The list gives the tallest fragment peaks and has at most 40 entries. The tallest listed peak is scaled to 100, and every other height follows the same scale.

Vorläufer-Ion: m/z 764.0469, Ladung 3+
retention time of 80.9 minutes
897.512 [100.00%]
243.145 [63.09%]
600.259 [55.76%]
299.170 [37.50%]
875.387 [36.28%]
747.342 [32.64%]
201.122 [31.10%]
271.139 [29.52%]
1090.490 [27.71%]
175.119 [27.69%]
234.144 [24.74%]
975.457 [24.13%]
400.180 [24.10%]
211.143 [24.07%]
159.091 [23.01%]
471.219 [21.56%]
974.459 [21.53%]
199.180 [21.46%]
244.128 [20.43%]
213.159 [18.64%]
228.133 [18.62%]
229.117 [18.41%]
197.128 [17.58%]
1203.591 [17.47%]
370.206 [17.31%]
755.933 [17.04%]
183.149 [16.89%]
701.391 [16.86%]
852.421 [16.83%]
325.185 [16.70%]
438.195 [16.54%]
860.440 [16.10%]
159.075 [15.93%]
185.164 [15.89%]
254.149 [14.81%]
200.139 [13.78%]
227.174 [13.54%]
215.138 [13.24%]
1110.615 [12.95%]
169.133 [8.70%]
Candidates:
#1 (cam)-IQADDFQVLLDDINNADVSK (0.75)
#2 other (0.25)
Ion assignments: 600.26 -> b5; 299.17 -> b2; 875.39 -> b7; 747.34 -> b6; 1090.49 -> y10; 234.14 -> y2; 975.46 -> y9; 400.18 -> int NADV; 974.46 -> b8; 1203.59 -> y11; 370.21 -> b3; 860.44 -> y8

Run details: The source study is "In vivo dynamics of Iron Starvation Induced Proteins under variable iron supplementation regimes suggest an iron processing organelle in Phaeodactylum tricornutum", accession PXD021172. The origin of the sample is Phaeodactylum tricornutum. Experimental condition: material: cells. Enzyme: trypsin. The spectra were recorded on Q Exactive Plus.